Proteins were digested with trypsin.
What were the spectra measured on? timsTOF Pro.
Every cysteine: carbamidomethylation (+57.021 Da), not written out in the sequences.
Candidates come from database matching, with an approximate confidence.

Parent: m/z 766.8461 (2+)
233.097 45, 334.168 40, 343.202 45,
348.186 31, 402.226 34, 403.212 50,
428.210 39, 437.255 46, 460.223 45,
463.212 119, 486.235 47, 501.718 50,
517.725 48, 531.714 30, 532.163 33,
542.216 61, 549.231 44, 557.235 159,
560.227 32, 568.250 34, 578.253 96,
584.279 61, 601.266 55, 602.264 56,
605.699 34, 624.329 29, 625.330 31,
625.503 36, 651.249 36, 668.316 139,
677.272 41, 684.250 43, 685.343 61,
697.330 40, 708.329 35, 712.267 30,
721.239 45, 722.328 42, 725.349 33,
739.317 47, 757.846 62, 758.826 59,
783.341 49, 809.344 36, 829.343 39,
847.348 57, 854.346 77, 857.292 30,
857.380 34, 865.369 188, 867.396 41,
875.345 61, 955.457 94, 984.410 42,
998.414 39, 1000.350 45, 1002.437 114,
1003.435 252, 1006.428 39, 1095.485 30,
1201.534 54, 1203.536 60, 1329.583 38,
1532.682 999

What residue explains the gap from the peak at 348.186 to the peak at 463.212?
The gap is 115.026, which matches aspartate (D), residue mass 115.027.

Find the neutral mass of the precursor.
1531.678 Da. Working: subtract the proton mass 1.00728 from the m/z, then multiply by 2.

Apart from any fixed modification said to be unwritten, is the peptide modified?
The answer is no.

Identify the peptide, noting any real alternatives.
* TMVAQHGMVDDGSGK 0.99

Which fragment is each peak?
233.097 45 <b2>, 334.168 40 <n/a>, 343.202 45 <n/a>,
348.186 31 <y4>, 402.226 34 <n/a>, 403.212 50 <n/a>,
428.210 39 <n/a>, 437.255 46 <n/a>, 460.223 45 <n/a>,
463.212 119 <y5>, 486.235 47 <n/a>, 501.718 50 <y10^2>,
517.725 48 <n/a>, 531.714 30 <n/a>, 532.163 33 <n/a>,
542.216 61 <n/a>, 549.231 44 <n/a>, 557.235 159 <y11-17^2>,
560.227 32 <y6-18>, 568.250 34 <n/a>, 578.253 96 <n/a>,
584.279 61 <n/a>, 601.266 55 <y12^2>, 602.264 56 <n/a>,
605.699 34 <n/a>, 624.329 29 <n/a>, 625.330 31 <n/a>,
625.503 36 <n/a>, 651.249 36 <n/a>, 668.316 139 <b6>,
677.272 41 <n/a>, 684.250 43 <n/a>, 685.343 61 <n/a>,
697.330 40 <n/a>, 708.329 35 <n/a>, 712.267 30 <n/a>,
721.239 45 <n/a>, 722.328 42 <n/a>, 725.349 33 <b7>,
739.317 47 <n/a>, 757.846 62 <parent-18^2>, 758.826 59 <n/a>,
783.341 49 <n/a>, 809.344 36 <n/a>, 829.343 39 <n/a>,
847.348 57 <y9-18>, 854.346 77 <n/a>, 857.292 30 <n/a>,
857.380 34 <n/a>, 865.369 188 <y9>, 867.396 41 <n/a>,
875.345 61 <n/a>, 955.457 94 <b9>, 984.410 42 <y10-18>,
998.414 39 <n/a>, 1000.350 45 <n/a>, 1002.437 114 <y10>,
1003.435 252 <n/a>, 1006.428 39 <n/a>, 1095.485 30 <n/a>,
1201.534 54 <y12>, 1203.536 60 <n/a>, 1329.583 38 <b13>,
1532.682 999 <parent>